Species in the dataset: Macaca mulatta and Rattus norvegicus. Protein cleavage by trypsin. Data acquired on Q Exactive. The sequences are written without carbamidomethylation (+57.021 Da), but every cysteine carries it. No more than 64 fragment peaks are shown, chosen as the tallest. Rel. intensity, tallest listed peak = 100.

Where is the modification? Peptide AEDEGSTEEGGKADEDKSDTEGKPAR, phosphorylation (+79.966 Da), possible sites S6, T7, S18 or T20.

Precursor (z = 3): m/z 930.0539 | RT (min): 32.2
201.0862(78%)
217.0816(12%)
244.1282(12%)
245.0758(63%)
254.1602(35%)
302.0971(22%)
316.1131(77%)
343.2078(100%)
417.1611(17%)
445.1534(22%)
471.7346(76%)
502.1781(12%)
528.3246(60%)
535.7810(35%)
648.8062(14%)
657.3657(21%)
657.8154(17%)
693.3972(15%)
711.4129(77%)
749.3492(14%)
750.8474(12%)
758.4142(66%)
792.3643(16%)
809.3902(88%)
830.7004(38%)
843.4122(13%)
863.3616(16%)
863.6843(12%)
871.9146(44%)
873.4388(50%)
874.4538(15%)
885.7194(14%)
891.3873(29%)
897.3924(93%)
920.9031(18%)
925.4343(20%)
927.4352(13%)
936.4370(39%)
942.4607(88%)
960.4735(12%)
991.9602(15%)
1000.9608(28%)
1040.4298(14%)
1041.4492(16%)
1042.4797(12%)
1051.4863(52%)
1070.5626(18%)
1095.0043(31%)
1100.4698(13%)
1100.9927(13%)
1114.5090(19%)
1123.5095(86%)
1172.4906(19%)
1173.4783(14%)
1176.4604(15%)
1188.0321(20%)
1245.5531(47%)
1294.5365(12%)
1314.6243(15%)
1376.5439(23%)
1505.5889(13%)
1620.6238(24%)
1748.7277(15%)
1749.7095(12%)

y7 at 758.4142 and y8 at 873.4388 will fit S18 but will not fit T20. y17++ at 920.9031, b14 at 1376.5439 and b16 at 1620.6238 can be explained by S18 but not by T7. The ions y17++ at 920.9031, b14 at 1376.5439 and b16 at 1620.6238 fit S18 and not S6. Assigned site S18: AEDEGSTEEGGKADEDKS[+79.9663]DTEGKPAR.

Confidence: 0.99
Interpreted peaks: 201.0862: b2, 217.0816: int. DT, 244.1282: int. DK, 245.0758: int. ED, 302.0971: int. DEG, 316.1131: b3, 343.2078: y3, 417.1611: a4, 445.1534: b4, 471.7346: y9-H3PO4++, 502.1781: b5, 528.3246: y5, 535.7810: y10-H3PO4++, 657.3657: y6, 657.8154: y12-H3PO4++, 750.8474: y14-H3PO4++, 758.4142: y7, 843.4122: y16-H3PO4++, 863.3616: y24+++, 871.9146: y17-H3PO4++, 873.4388: y8, 897.3924: parent-H3PO4+++, 920.9031: y17++, 936.4370: y18-H3PO4++, 942.4607: y9-H3PO4, 1000.9608: y19-H3PO4++, 1040.4298: y9, 1051.4863: y20-H3PO4++, 1070.5626: y10-H3PO4, 1095.0043: y21-H3PO4++, 1100.4698: y20++, 1123.5095: y22-H3PO4++, 1172.4906: y22++, 1188.0321: y23-H3PO4++, 1245.5531: y24-H3PO4++, 1294.5365: y24++, 1314.6243: y12-H3PO4, 1376.5439: b14, 1505.5889: b15, 1620.6238: b16